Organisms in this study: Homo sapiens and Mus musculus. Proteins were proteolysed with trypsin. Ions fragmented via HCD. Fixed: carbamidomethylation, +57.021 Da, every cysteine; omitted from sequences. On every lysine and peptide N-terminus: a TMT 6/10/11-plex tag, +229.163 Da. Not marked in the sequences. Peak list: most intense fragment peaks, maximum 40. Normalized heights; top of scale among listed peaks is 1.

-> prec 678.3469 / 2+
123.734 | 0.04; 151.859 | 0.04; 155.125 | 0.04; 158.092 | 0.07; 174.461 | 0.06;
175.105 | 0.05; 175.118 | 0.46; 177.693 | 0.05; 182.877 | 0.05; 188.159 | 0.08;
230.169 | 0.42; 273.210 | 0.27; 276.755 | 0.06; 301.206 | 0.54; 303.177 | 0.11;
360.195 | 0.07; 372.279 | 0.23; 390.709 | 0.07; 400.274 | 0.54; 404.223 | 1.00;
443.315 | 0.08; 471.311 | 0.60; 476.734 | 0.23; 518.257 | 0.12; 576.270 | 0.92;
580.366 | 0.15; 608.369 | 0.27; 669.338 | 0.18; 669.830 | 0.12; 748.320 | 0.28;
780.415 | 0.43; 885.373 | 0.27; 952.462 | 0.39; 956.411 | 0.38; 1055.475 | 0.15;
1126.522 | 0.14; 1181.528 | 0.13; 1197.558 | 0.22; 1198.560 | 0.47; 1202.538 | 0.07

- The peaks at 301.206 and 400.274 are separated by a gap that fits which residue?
  The gap is 99.068, which matches valine (V), residue mass 99.068.

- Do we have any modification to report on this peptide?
  No, nothing to report.

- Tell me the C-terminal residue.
  Arginine (R)

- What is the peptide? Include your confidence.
  AVAHGDGDTQR [firm]

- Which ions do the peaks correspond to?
  y1-NH3	158.092
y1	175.118
cleaved tag	230.169
a1	273.210
b1	301.206
y2	303.177
a2	372.279
b6 2+	390.709
b2	400.274
y3	404.223
a3	443.315
b3	471.311
b8 2+	476.734
b9-H2O 2+	518.257
y5	576.270
b4	608.369
precursor-H2O 2+	669.338
precursor-NH3 2+	669.830
y7	748.320
b6	780.415
y8	885.373
b8	952.462
y9	956.411
y10	1055.475

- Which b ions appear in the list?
  b1, b2, b3, b4, b6 and b8.

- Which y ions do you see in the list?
  y1, y2, y3, y5, y7, y8, y9 and y10.

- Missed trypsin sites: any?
  No missed cleavages.

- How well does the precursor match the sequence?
  Using the theoretical m/z of 678.3469, one obtains an error of 0.0 ppm.